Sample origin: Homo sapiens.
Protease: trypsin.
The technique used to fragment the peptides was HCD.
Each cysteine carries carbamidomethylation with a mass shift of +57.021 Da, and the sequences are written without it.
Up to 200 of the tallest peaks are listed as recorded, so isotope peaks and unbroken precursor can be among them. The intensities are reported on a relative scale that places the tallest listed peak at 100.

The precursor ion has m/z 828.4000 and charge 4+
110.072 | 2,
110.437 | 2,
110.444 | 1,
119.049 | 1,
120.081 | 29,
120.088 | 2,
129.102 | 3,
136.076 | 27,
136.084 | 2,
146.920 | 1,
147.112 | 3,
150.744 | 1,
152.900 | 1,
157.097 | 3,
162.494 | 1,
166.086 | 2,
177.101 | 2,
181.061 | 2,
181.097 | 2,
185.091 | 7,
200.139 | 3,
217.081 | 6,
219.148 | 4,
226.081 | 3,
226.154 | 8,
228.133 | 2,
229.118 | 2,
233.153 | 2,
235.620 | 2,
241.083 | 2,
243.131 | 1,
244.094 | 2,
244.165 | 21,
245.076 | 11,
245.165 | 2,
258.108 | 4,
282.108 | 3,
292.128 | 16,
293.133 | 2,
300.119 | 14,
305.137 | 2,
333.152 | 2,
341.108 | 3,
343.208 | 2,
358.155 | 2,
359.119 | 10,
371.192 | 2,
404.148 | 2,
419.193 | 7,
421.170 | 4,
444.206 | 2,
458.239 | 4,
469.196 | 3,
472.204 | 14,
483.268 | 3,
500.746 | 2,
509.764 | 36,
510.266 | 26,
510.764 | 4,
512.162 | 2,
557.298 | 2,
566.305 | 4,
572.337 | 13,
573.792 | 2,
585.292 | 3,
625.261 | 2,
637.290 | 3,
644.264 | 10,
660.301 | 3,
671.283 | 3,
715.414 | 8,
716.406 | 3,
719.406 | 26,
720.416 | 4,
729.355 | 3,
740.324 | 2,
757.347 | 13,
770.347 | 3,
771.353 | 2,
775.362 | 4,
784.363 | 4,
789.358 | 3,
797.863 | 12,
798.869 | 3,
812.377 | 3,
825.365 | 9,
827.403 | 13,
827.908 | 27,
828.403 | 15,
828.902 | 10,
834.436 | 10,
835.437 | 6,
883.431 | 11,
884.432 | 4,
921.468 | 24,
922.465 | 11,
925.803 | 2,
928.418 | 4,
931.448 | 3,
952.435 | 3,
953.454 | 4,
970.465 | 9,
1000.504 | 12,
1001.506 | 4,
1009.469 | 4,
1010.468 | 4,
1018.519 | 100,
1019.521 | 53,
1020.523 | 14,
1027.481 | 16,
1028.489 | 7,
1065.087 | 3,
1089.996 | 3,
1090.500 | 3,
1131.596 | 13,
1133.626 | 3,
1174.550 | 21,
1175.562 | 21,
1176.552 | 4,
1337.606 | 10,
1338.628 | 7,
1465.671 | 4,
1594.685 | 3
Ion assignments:
ion	m/z
Imm-H	110.072
Imm-F	120.081
y1-18	129.102
Imm-Y	136.076
y1	147.112
PS-28 internal	157.097
PS internal	185.091
DE-28 internal	217.081
a2	219.148
y2-18	226.154
DL internal	229.118
EI internal	243.131
y2	244.165
DE internal	245.076
QE internal	258.108
PSD-18 internal	282.108
YQ internal	292.128
YQ internal 13C	293.133
PSD internal	300.119
QEI internal	371.192
YQE internal	421.170
b4	483.268
y10(2+)	509.764
y10(2+) 13C	510.266
y10(2+) 13C2	510.764
y11-18(2+)	557.298
y11(2+)	566.305
y6	572.337
b12-18(2+)	660.301
y7	719.406
b7	770.347
b7 13C	771.353
b14-17(2+)	789.358
b14(2+)	797.863
prec(4+)	828.403
y8	834.436
y8 13C	835.437
b8	883.431
b8 13C	884.432
y9	921.468
y9 13C	922.465
b9	970.465
y10-18	1000.504
y10-18 13C	1001.506
b10-18	1009.469
b10-18 13C	1010.468
y10	1018.519
y10 13C	1019.521
y10 13C2	1020.523
b10	1027.481
b10 13C	1028.489
y11	1131.596
b11	1174.550
b11 13C	1175.562
b12	1337.606
b13	1465.671
Suggested sequence: VFVHGDDLSGFYQEIDEN[Deamidated]ILPSDFGGTLPK [0.55]; else VFVHGDDLSGFYQEIDENILPSDFGGTLPK with an M+1 precursor [0.40]
Taxon: Homo sapiens; Precursor neutral mass: 3309.571 Da